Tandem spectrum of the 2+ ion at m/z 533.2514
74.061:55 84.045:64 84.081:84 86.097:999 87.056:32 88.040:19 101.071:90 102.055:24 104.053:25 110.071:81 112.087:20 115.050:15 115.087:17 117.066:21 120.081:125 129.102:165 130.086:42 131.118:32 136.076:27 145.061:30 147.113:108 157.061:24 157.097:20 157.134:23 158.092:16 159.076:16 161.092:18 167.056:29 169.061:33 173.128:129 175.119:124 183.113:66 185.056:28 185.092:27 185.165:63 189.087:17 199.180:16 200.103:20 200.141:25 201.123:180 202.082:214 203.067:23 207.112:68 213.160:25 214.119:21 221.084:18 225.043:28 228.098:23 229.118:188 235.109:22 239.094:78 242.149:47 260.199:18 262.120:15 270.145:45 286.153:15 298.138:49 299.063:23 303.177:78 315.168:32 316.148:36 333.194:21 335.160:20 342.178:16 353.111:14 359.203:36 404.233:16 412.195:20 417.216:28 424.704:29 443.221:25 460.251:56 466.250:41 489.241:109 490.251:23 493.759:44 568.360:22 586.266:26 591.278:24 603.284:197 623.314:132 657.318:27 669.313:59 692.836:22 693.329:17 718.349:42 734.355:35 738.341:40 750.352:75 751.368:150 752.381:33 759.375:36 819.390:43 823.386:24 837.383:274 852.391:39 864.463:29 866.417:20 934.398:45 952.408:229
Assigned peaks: 175.119 y1 +R, 303.177 y2 +Q, 489.241 y4 +GE, 603.284 y5 +N, 750.352 y6 +F, 837.383 y7 +S, 952.408 y8 +D, 229.118 b2 +ID, 316.148 b3 +S, 158.092 y1-17, 286.153 y2-17, 934.398 y8-18, 298.138 b3-18, 201.123 a2, 185.056 int. DS-18, 203.067 int. DS, 207.112 int. SF-28, 235.109 int. SF, 262.120 int. FN, 84.045 Imm-E-18, 86.097 Imm-L/I, 87.056 Imm-N, 88.040 Imm-D, 101.071 Imm-Q, 102.055 Imm-E, 112.087 Imm-R-17, 120.081 Imm-F
Interpretation: IDSFNGEQR
Confidence in the match: firm
Molecular formula: C44H68N14O17
Calculated mass: 1064.4887 Da
Error: -0.4 ppm
Share of listed intensity explained: 51%
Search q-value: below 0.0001
Observed mass: 1064.488 Da
Residues whose order the peaks leave open: G6-E7

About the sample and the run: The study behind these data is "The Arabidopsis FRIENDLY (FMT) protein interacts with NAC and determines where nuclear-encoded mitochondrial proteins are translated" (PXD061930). The origin of the sample is Arabidopsis thaliana. Sample details: material: seedlings; time: 8 days growth, 6 h biotin labelling; medium: liquid medium; extract: streptavidin-purified biotinylated proteins, on-bead trypsin digest. Proteolysis: trypsin. The spectra were recorded on Q Exactive Plus.